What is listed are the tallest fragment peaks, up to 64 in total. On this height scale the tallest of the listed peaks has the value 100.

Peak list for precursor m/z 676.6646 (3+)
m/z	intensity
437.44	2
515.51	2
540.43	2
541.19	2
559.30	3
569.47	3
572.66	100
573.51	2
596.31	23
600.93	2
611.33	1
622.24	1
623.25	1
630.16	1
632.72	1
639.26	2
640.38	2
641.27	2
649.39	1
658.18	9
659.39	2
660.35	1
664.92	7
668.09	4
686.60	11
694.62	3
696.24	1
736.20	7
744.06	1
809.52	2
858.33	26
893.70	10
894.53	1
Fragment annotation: 600.93 -> y13++, 658.18 -> y15++, 686.60 -> y16++, 736.20 -> y17++, 858.33 -> y19++, 893.70 -> y20++, 596.31 -> y20+++, 639.26 -> b6-H2O+, 569.47 -> b13-H2O++, 572.66 -> y12++ or y19+++
Peptide call: EIAPM(ox)VGGGGGGRPNMAQAGGK - 85%; else something unlisted - 15%
Formula: C82H138N28O28S2; Theoretical neutral mass: 2026.9677 Da; Mass error: +2.1 ppm; Backbone bonds with an ion: 6 of 21; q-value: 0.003; Taxon: Butyrivibrio fibrisolvens; Residues whose order the peaks leave open: E1-I2, P4-M5, G10-K22

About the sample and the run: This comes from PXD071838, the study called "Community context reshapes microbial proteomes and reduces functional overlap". Protease for the digest: trypsin. The experiment used CID for fragmentation. Low-resolution MS/MS; allow 0.5 m/z on fragment masses.